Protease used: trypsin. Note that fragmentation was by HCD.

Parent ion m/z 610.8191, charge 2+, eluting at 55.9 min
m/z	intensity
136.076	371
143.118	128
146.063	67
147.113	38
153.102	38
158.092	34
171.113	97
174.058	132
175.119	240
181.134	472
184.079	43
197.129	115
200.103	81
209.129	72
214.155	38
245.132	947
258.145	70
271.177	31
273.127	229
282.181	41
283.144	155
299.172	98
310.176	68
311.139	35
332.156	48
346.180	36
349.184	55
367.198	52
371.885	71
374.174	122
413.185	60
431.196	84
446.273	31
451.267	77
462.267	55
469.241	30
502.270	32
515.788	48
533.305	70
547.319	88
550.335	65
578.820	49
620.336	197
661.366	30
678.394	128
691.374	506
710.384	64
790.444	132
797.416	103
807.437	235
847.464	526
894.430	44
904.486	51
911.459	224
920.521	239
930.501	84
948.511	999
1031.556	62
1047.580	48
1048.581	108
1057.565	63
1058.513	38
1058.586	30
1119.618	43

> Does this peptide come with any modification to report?
Yes. Modification list: acetylation on the N-terminus.

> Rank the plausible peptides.
- [Acetyl]-MVTGVASALSSR (prob. 99%)

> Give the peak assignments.
175.119 y1 +R | 349.184 y3 +SS | 462.267 y4 +L | 533.305 y5 +A | 620.336 y6 +S | 691.374 y7 +A | 790.444 y8 +V | 847.464 y9 +G | 948.511 y10 +T | 1047.580 y11 +V | 174.058 b1 +[Acetyl]-M | 273.127 b2 +V | 374.174 b3 +T | 431.196 b4 +G | 158.092 y1-NH3 | 332.156 y3-NH3 | 930.501 y10-H2O | 413.185 b4-H2O | 146.063 a1 | 245.132 a2 | 346.180 a3 | 143.118 internal-VA-CO | 171.113 internal-VA | 258.145 internal-VTG

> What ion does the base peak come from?
The signal at m/z 948.511 corresponds to y10, namely the last 10 residues (TGVASALSSR), charge 1+.